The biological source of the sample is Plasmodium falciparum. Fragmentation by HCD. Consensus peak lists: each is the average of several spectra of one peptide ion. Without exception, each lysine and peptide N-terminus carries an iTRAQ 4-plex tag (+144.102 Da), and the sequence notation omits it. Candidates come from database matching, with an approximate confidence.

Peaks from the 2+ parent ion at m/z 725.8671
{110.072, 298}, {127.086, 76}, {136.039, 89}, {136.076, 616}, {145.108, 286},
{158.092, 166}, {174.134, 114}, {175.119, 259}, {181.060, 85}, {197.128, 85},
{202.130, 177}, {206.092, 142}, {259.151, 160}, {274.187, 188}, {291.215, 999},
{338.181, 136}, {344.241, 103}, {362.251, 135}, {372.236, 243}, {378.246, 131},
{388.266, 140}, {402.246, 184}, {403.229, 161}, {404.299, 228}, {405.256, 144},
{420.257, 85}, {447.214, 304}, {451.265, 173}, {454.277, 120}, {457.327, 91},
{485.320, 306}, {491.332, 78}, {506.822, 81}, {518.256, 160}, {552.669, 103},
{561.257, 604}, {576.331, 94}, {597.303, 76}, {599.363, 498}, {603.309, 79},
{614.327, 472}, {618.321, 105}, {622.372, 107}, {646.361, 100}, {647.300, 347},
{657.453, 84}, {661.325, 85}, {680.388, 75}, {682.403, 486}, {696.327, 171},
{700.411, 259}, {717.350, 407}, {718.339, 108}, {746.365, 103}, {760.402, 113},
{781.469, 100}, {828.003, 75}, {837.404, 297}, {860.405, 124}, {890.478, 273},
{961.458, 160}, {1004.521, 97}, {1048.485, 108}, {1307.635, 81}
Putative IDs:
1. GMNNYIYIYR (99%)
Modifications: only the fixed ones
Formula: C64[13C]3H99N16[15N]O17S
Monoisotopic mass: 1449.7197 Da
Explained intensity: 36%
Cleavages seen: 7 of 9
Peak identities:
imm Y 136.076
intact tag 145.108
y1-NH3 158.092
a1 174.134
y1 175.119
b1 202.130
y2 338.181
b3 447.214
y3 451.265
b4 561.257
y4-NH3 597.303
y4 614.327
precursor-NH3²⁺ 717.350
b6 837.404
y6 890.478
y7 1004.521